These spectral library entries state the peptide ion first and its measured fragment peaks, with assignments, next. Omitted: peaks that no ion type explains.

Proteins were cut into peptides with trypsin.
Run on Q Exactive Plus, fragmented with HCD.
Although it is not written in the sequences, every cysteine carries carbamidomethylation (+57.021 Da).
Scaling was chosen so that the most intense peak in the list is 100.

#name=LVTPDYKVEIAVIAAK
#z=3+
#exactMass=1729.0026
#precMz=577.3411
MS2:
913.56 ... 11 = y9, 814.50 ... 4 = y8, 572.37 ... 5 = y6, 413.24 ... 4 = VEIA internal, 402.27 ... 11 = y4, 376.15 ... 4 = PDY internal, 314.21 ... 5 = b3, 314.17 ... 4 = EIA internal, 314.13 ... 10 = TPD internal, 289.19 ... 20 = y3
284.20 ... 4 = IAV internal, 218.15 ... 20 = y2, 213.16 ... 41 = b2, 201.12 ... 51 = y2-NH3, 200.14 ... 10 = y2-H2O, 185.16 ... 100 = a2, 147.11 ... 44 = y1, 136.08 ... 38 = Imm-Y, 130.09 ... 27 = y1-NH3, 129.10 ... 91 = y1-H2O
//
P(correct): 0.99

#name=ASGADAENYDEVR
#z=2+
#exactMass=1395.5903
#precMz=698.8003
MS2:
995.45 ... 6 = y8, 795.36 ... 9 = y6, 681.32 ... 9 = y5, 518.25 ... 7 = y4, 403.23 ... 19 = y3, 274.19 ... 29 = y2, 244.09 ... 30 = GAD internal, 216.10 ... 37 = b3, 198.09 ... 100 = b3-H2O, 175.12 ... 58 = y1
159.08 ... 40 = b2, 158.09 ... 9 = y1-NH3, 141.07 ... 48 = b2-H2O, 136.08 ... 8 = Imm-Y, 131.08 ... 40 = a2, 112.09 ... 5 = Imm-R-NH3, 102.05 ... 6 = Imm-E
//
P(correct): 0.99